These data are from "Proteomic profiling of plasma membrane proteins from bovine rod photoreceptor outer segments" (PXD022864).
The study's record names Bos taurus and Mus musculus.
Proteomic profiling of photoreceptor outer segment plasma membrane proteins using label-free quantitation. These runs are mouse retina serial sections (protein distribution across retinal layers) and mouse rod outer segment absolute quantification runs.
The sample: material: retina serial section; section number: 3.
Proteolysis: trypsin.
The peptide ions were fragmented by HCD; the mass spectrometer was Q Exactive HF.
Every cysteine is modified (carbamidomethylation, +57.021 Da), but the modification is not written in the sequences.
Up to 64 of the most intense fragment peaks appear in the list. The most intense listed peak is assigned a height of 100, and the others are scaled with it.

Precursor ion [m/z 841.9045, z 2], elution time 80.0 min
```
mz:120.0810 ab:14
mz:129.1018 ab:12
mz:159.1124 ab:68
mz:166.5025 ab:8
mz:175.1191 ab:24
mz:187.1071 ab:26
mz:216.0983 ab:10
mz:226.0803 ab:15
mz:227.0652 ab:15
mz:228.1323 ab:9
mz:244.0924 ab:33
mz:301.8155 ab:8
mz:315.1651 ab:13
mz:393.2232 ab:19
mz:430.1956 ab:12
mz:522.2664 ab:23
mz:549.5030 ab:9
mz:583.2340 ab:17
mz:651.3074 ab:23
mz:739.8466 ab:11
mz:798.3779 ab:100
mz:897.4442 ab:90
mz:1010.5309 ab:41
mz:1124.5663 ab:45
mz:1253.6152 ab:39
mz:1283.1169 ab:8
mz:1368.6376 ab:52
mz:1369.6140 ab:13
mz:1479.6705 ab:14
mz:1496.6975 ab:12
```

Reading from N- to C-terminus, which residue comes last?
It is arginine (R).

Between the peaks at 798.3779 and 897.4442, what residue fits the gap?
Gap of 99.0663 observed, consistent with residue mass 99.0684 for valine (V).

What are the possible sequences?
SVQDENLVFEEFAR
Estimated confidence: 99%

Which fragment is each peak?
175.1191 y1, 393.2232 y3, 522.2664 y4, 651.3074 y5, 798.3779 y6, 897.4442 y7, 1010.5309 y8, 1124.5663 y9, 1253.6152 y10, 1368.6376 y11, 1496.6975 y12, 187.1071 b2, 315.1651 b3, 430.1956 b4, 1479.6705 y12-NH3, 739.8466 y12-H2O^2, 159.1124 a2, 216.0983 internal-QD-CO, 228.1323 internal-VQ, 244.0924 internal-QD, 120.0810 imm(F)